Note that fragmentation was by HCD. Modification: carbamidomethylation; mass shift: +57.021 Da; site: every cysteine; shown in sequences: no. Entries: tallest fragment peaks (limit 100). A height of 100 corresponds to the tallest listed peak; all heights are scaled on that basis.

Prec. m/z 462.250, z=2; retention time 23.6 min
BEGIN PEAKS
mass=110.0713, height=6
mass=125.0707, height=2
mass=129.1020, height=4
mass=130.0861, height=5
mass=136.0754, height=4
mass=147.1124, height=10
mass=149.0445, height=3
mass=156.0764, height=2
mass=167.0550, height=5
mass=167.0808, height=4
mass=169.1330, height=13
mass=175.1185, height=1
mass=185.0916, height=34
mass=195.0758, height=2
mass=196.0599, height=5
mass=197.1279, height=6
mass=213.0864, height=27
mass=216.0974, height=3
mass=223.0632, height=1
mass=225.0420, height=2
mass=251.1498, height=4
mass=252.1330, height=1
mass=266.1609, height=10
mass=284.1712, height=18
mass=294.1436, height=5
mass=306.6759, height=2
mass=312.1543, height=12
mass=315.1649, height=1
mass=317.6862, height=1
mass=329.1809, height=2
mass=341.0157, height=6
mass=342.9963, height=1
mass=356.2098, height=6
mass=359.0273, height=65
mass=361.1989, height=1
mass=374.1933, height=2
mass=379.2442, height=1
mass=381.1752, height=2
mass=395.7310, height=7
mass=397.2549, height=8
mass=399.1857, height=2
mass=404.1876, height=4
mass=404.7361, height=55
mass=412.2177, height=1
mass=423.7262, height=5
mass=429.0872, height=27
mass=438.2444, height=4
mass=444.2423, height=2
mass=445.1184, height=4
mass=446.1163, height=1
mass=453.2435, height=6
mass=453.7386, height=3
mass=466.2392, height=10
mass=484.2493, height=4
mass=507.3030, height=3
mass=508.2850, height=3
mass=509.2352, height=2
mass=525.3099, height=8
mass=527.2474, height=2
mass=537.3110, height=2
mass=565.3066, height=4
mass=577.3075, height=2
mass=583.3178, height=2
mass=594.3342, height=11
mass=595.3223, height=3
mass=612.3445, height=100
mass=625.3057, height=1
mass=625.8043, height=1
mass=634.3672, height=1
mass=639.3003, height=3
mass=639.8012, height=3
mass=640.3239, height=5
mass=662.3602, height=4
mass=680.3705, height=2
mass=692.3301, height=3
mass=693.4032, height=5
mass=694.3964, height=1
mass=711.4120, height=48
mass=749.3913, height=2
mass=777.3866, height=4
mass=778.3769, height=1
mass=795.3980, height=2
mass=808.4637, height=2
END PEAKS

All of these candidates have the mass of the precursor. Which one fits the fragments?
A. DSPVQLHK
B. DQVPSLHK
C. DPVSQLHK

Candidate C, DPVSQLHK.

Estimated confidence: firm
Labelled peaks: 110.07: immonium H; 129.10: y1-H2O; 130.09: y1-NH3; 147.11: y1; 169.13: PV-CO internal; 185.09: a2; 195.08: b2-H2O; 197.13: PV internal; 213.09: b2; 216.10: SQ internal; 251.15: LH internal; 266.16: y2-H2O; 284.17: y2; 294.14: b3-H2O; 306.68: y5 2+; 312.15: b3; 315.16: VSQ internal; 329.18: SQL internal; 356.21: y6 2+; 379.24: y3-H2O; 381.18: b4-H2O; 395.73: y7-H2O 2+; 397.25: y3; 399.19: b4; 404.74: y7 2+; 412.22: PVSQ internal; 453.24: p-H2O 2+; 453.74: p-NH3 2+; 466.24: SQLH internal; 507.30: y4-H2O; 508.29: y4-NH3; 509.24: b5-H2O; 525.31: y4; 527.25: b5; 594.33: y5-H2O; 595.32: y5-NH3; 612.34: y5; 640.32: b6; 662.36: PVSQLH internal; 693.40: y6-H2O; 711.41: y6; 749.39: a7; 777.39: b7; 808.46: y7